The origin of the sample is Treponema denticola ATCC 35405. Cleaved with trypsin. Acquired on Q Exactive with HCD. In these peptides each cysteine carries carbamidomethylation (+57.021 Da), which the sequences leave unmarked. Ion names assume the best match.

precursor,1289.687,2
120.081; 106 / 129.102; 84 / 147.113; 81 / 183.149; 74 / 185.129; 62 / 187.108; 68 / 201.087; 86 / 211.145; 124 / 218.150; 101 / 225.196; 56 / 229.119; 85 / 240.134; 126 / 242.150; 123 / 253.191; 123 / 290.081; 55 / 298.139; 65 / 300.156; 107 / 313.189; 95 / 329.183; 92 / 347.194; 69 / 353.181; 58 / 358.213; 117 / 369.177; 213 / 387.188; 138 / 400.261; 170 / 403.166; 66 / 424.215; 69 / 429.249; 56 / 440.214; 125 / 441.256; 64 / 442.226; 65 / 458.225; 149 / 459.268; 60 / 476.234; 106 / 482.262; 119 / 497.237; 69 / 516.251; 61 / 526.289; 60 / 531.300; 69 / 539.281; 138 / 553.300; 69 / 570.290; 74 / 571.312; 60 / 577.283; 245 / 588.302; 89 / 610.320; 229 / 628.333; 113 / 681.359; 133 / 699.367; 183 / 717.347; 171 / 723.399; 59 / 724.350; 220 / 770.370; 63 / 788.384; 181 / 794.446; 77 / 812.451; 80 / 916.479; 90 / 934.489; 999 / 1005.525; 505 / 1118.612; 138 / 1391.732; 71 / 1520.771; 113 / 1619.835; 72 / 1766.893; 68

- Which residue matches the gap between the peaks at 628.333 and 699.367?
  The spacing comes out at 71.034. That corresponds to alanine (A), residue mass 71.037.

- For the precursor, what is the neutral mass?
  By the relation M = (m/z − 1.00728) × 2, M is 2577.359 Da.

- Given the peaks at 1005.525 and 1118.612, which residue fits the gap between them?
  The gap amounts to 113.087; the matching residue is leucine or isoleucine (L/I) at residue mass 113.084.

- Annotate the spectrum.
  y1 (147.113) | y2 (218.150) | y3 (347.194) | y4 (476.234) | y5 (577.283) | y6 (724.350) | y8 (934.489) | y9 (1005.525) | y10 (1118.612) | y12 (1391.732) | y13 (1520.771) | y14 (1619.835) | y15 (1766.893) | b4 (387.188) | b5 (458.225) | b6 (571.312) | b7 (628.333) | b8 (699.367) | b9 (812.451) | y1-H2O (129.102) | y3-H2O (329.183) | y8-H2O (916.479) | b3-H2O (240.134) | b4-H2O (369.177) | b5-H2O (440.214) | b6-H2O (553.300) | b7-H2O (610.320) | b8-H2O (681.359) | b9-H2O (794.446) | int(PL-CO) (183.149) | int(AL) (185.129) | int(SV) (187.108) | int(EA) (201.087) | int(PL) (211.145) | int(VE) (229.119) | int(ALG) (242.150) | int(EC) (290.081) | int(VEA) (300.156) | int(ALGA) (313.189) | int(PLF) (358.213) | int(ECI) (403.166) | int(APLF) (429.249) | int(ECII) (516.251) | int(PLFTE) (588.302) | int(PLFTEE) (717.347) | immonium F (120.081)

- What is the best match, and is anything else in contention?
  1) ASVEALGALFVECIIAPLFTEEAK (90%)

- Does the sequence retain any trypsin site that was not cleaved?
  None were missed.